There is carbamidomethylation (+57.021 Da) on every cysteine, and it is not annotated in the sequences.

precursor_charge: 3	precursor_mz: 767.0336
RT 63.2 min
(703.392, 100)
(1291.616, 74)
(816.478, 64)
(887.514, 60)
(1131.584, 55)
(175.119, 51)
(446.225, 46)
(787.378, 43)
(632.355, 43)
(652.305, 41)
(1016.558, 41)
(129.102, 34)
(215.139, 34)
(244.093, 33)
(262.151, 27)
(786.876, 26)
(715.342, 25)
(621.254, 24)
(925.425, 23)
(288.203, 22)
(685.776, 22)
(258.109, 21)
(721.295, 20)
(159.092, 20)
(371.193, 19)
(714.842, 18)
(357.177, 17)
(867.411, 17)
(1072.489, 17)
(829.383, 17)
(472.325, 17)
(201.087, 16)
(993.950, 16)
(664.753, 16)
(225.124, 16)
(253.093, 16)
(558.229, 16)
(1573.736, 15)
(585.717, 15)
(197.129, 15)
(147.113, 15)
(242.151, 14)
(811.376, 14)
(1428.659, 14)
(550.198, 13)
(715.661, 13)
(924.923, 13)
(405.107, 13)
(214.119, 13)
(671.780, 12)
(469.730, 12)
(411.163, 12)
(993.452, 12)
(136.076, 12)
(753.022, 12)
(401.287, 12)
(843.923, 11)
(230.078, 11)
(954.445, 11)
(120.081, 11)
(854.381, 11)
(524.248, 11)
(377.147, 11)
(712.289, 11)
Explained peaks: 120.081 is immonium F | 129.102 is a1 | 175.119 is y1 | 201.087 is internal EA | 214.119 is b2 | 288.203 is y2 | 401.287 is y3 | 405.107 is internal CDE | 472.325 is y4 | 632.355 is y5 | 703.392 is y6 | 714.842 is y12(2+) | 715.342 is y12(2+) iso1 | 816.478 is y7 | 854.381 is b8-17 | 867.411 is y15(2+) | 887.514 is y8 | 1016.558 is y9 | 1131.584 is y10 | 1291.616 is y11
Rank 1: (carb)-IGTHNGTFHCDEALACALLR
ID confidence: high
PTMs: carbamylation on the N-terminus
Elemental formula: C96H151N31O31S2
Monoisotopic mass: 2298.0634 Da
Mass error: +6.8 ppm
Cleavages seen: 14 of 19
Source protein: MYG1 exonuclease (MYG1, Q9HB07)
Organism: Homo sapiens
Order taken from the database: I1-G2, T3-N5, G6-F8

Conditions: The sample material stems from Homo sapiens. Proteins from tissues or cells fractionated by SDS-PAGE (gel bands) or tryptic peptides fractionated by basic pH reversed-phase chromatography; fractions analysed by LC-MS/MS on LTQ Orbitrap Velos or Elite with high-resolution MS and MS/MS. Experimental condition: clinical group: histologically normal; time: adult; material: CD4+ T cells; extract: basic reversed-phase peptide fractionation; method: basic reversed-phase fractionation, LTQ Orbitrap Elite; fraction: 12. Proteins were cut into peptides with trypsin. Dissociation method: HCD.